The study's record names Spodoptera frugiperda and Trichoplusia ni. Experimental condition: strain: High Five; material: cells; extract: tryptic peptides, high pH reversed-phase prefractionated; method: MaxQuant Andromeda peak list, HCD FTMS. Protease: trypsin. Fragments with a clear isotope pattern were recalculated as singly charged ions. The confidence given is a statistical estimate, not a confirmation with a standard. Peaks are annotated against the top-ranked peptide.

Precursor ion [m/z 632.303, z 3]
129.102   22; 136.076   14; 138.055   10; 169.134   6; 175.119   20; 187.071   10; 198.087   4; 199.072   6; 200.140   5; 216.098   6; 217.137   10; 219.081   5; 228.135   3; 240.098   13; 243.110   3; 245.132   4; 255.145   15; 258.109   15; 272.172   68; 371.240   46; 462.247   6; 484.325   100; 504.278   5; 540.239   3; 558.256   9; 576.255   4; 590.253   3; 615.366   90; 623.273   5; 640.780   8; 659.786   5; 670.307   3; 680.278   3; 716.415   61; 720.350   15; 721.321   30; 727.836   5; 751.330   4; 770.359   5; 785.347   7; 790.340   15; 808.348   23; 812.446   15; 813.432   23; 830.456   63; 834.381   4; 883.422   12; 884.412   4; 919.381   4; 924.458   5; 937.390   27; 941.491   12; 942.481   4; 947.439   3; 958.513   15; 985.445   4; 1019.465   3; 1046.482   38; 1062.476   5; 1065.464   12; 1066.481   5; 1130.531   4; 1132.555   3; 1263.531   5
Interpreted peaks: 175.12 = y1 +R; 272.17 = y2 +P; 371.24 = y3 +V; 484.33 = y4 +L; 615.37 = y5 +M; 716.42 = y6 +T; 830.46 = y7 +N; 958.51 = y8 +Q; 187.07 = b2 +AD; 258.11 = b3 +A; 558.26 = b6 +KGD; 721.32 = b7 +Y; 808.35 = b8 +S; 937.39 = b9 +E; 590.25 = b11^2 +QN; 640.78 = b12^2 +T; 255.15 = y2-NH3; 812.45 = y7-H2O; 813.43 = y7-NH3; 941.49 = y8-NH3; 240.10 = b3-H2O; 540.24 = b6-H2O; 790.34 = b8-H2O; 919.38 = b9-H2O; 198.09 = NT-H2O internal; 200.14 = AK internal; 216.10 = NT internal; 217.14 = ML-CO internal; 243.11 = QN internal; 245.13 = ML internal; 136.08 = imm Y
Best hit: ADAKGDYSEQNTMLVPR (99%)
PTMs: none
Molecular formula: C79H127N23O29S
Explained intensity: 76%
Cleavages seen: 13 of 16
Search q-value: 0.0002
From protein: Protein PBDC1 (LOC113505832, A0A7E5WVB2)
Residues: 105-121
Organism: Trichoplusia ni
Measured neutral mass: 1893.887 Da
Order not fixed by the main ion series: A1-D2, K4-D6